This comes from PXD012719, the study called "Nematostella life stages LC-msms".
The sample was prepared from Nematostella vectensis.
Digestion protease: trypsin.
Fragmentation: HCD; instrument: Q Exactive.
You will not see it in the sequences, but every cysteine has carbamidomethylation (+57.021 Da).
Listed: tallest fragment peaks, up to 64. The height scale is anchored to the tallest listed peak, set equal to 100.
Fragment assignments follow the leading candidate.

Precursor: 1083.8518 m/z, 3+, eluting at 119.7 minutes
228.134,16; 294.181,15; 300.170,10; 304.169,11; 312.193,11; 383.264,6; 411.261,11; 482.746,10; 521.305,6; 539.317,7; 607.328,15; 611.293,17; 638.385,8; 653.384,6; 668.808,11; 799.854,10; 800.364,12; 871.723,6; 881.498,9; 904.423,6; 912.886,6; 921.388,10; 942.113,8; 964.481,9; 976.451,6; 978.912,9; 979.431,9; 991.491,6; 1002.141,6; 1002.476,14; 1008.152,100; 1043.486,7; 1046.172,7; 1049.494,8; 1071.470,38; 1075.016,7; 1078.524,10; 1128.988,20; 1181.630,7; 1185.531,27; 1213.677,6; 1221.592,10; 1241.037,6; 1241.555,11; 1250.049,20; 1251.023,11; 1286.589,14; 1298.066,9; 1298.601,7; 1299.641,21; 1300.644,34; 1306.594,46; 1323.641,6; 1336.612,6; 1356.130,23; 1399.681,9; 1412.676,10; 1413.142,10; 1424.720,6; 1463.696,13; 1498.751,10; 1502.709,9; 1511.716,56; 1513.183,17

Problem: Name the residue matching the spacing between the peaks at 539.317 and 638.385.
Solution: The peaks are 99.068 apart, matching valine (V) with residue mass 99.068.

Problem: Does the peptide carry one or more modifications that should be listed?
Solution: No modification to report.

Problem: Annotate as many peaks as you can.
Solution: 607.328 y4, 304.169 y4(2+), 964.481 y7, 482.746 y7(2+), 1221.592 y10, 611.293 y10(2+), 1336.612 y11, 668.808 y11(2+), 799.854 y13(2+), 921.388 y15(2+), 978.912 y16(2+), 1071.470 y18(2+), 1128.988 y19(2+), 1185.531 y20(2+), 1250.049 y21(2+), 1306.594 y22(2+), 1356.130 y23(2+), 1412.676 y24(2+), 1511.716 y26(2+), 1008.152 y26(3+), 228.134 b2, 539.317 b5, 638.385 b6, 912.886 y15-NH3(2+), 1241.037 y21-H2O(2+), 1241.555 y21-NH3(2+), 1298.066 y22-NH3(2+), 1502.709 y26-H2O(2+), 521.305 b5-H2O, 294.181 internal LPT-H2O, 312.193 internal LPT, 411.261 internal PTLV, 653.384 internal PTLVLE

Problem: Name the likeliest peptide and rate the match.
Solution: NLPTLVLEIDGKDQDFDDAADIEDRFER
P(correct): 99%